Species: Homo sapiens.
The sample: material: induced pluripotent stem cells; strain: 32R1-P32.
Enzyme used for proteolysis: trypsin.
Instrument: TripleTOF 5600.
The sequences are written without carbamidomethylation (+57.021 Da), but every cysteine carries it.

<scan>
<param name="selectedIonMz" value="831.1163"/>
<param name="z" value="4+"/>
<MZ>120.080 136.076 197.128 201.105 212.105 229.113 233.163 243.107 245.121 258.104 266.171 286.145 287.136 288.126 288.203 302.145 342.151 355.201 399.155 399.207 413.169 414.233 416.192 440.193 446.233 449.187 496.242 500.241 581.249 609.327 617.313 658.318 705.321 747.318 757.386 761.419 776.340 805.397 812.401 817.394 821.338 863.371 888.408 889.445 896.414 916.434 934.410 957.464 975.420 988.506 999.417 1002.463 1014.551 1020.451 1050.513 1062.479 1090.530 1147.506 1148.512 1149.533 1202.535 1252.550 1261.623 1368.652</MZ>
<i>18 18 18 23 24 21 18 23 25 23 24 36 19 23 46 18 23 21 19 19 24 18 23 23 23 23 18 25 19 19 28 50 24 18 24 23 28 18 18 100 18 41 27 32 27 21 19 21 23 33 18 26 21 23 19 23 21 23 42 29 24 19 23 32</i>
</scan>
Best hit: RGSDELFSTCVTNGPFIMSSNSASAANGNDSK (fairly high, 90%)
PTMs: only the fixed ones; Theoretical neutral mass: 3320.4674 Da; Precursor error: -9.4 ppm; Matched intensity: 16%; Cleavages seen: 8 of 31; Species: Homo sapiens
Assigned peaks:
b6+	658.318
y9+	863.371
y8+	776.340
y7+	705.321
b4+	416.192
y10+	934.410
b4-NH3+	399.155
b11+	1252.550
b7+	805.397
imm(F)	120.080